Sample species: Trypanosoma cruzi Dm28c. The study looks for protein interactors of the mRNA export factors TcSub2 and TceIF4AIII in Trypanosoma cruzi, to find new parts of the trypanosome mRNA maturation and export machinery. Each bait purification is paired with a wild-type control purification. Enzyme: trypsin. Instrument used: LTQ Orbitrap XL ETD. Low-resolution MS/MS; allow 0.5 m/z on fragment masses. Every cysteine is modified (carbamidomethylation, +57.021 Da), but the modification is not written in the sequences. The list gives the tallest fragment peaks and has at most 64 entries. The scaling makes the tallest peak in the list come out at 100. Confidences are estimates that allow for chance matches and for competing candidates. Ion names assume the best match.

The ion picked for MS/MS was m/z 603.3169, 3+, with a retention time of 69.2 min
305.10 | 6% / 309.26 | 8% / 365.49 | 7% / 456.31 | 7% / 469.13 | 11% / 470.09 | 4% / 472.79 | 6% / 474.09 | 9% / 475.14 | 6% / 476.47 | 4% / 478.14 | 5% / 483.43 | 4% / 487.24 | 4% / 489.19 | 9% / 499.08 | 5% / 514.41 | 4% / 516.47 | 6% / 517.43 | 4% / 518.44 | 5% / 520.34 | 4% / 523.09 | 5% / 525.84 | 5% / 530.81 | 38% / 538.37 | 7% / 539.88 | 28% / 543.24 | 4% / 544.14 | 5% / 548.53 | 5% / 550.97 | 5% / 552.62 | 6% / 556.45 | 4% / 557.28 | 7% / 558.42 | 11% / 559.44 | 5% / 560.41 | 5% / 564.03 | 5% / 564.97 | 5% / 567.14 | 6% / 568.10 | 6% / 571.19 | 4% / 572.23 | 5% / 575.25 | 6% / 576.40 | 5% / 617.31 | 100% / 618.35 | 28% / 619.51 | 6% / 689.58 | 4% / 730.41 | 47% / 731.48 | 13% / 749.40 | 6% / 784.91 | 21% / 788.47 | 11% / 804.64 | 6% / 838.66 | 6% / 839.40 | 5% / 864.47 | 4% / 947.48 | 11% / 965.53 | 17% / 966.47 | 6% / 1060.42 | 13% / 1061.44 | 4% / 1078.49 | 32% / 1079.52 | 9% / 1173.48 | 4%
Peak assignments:
mz,ion
472.79,y8++
474.09,b8-H2O++
520.34,y4
539.88,b9++
617.31,y5
618.35,y5 13C
730.41,y6
731.48,y6 13C
749.40,b6
788.47,y13-H2O++
864.47,b7
947.48,b8-H2O
965.53,b8
966.47,b8 13C
1060.42,b9-H2O
1061.44,b9-H2O 13C
1078.49,b9
1079.52,b9 13C
Candidate peptides:
* LTEEYLDTILPPEFK	confident, 99%
Calculated monoisotopic mass: 1806.9291 Da
Error: -0.1 ppm
Explained intensity: 53%
Backbone bonds with an ion: 6 of 14
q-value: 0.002
Neutral mass: 1806.929 Da
Order taken from the database: L1-L6, P12-K15